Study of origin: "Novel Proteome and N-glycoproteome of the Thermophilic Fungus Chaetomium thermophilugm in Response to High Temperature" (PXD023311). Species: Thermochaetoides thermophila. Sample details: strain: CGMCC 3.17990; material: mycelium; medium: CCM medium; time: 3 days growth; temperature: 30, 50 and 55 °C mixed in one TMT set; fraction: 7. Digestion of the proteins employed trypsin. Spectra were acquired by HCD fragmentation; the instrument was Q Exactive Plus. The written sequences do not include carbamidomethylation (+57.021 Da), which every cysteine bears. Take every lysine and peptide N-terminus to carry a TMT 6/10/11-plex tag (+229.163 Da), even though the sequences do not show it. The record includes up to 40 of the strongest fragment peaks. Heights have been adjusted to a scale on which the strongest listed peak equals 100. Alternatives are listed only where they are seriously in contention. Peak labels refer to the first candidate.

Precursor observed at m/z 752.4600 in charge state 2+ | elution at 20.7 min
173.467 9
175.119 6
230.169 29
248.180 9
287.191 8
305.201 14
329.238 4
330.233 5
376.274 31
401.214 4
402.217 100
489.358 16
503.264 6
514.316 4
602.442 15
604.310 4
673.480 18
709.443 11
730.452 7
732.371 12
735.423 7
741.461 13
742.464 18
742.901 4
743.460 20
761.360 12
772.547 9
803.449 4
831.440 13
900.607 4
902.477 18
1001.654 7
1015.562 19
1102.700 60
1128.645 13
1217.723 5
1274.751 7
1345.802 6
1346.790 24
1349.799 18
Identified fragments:
376.274 y1 +K
489.358 y2 +I
602.442 y3 +L
673.480 y4 +A
772.547 y5 +V
900.607 y6 +Q
1001.654 y7 +T
1102.700 y8 +T
1217.723 y9 +N[Deamidated]
287.191 b1 +G
402.217 b2 +N[Deamidated]
503.264 b3 +T
604.310 b4 +T
732.371 b5 +Q
831.440 b6 +V
902.477 b7 +A
1015.562 b8 +L
1128.645 b9 +I
803.449 a6
743.460 precursor-H2O 2+
230.169 intact tag
Leading candidate: GN[Deamidated]TTQVALIK (99%)
Molecular formula: C61[13C]8H120N14[15N]2O20 | Monoisotopic mass: 1502.9074 Da | Precursor mass error: -1.3 ppm | Cleavages seen: 9 of 9 | Measured neutral mass: 1502.905 Da